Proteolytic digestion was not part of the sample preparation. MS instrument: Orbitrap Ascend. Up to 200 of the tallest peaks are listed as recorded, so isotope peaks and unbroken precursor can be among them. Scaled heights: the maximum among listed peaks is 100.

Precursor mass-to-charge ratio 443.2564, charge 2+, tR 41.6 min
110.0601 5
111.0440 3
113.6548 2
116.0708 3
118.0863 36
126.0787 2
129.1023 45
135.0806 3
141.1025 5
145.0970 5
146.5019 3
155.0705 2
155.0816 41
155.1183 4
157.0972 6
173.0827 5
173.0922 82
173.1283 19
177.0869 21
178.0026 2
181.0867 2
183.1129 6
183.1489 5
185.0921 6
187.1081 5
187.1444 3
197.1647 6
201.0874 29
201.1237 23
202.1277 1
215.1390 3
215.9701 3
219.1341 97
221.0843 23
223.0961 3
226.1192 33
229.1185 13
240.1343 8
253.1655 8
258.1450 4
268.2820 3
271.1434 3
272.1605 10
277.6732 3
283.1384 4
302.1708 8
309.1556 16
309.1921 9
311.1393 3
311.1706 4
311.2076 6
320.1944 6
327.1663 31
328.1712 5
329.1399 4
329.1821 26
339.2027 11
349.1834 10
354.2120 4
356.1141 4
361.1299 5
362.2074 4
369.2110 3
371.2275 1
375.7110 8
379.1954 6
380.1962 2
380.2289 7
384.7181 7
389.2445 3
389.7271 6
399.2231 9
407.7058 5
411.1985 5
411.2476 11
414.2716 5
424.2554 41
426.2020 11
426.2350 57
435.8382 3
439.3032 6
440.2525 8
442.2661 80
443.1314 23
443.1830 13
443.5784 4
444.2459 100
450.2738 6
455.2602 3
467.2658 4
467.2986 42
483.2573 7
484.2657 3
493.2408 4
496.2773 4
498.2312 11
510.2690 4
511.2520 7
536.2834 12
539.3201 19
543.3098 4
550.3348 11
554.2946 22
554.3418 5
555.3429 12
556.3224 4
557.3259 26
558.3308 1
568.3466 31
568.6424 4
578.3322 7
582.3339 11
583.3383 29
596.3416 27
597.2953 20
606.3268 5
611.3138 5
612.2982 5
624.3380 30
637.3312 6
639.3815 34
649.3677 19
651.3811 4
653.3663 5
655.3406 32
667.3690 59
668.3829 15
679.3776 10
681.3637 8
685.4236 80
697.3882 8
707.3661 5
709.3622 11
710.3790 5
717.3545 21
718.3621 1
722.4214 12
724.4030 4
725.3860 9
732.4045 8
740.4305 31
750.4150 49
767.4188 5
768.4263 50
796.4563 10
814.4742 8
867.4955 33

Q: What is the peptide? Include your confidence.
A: AEKLPGATV
How sure: 0.99

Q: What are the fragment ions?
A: [(118.0863, "y1"), (155.0816, "internal PG"), (173.0922, "a2"), (201.0874, "b2"), (201.1237, "y2-H2O"), (202.1277, "y2-H2O M+1"), (219.1341, "y2"), (226.1192, "internal PGA"), (240.1343, "internal EK-H2O"), (258.1450, "internal EK"), (272.1605, "y3-H2O"), (311.1706, "b3-H2O"), (327.1663, "internal PGAT"), (328.1712, "internal PGAT M+1"), (329.1821, "b3"), (339.2027, "internal LPGA"), (371.2275, "internal EKL"), (375.7110, "b8-H2O^2"), (384.7181, "b8^2"), (399.2231, "y8-NH3^2"), (424.2554, "b4-H2O"), (426.2350, "y5-H2O"), (539.3201, "b5"), (557.3259, "y6"), (558.3308, "y6 M+1"), (568.3466, "a6"), (578.3322, "b6-H2O"), (596.3416, "b6"), (649.3677, "b7-H2O"), (685.4236, "y7"), (740.4305, "a8"), (750.4150, "b8-H2O"), (768.4263, "b8"), (796.4563, "y8-H2O"), (814.4742, "y8")]

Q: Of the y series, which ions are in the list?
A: y1, y2, y6, y7 and y8.

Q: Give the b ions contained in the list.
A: b2, b3, b5, b6 and b8.

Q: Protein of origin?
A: Tectonin beta-propeller repeat-containing protein 2 (TECPR2, O15040), residues 380 to 388.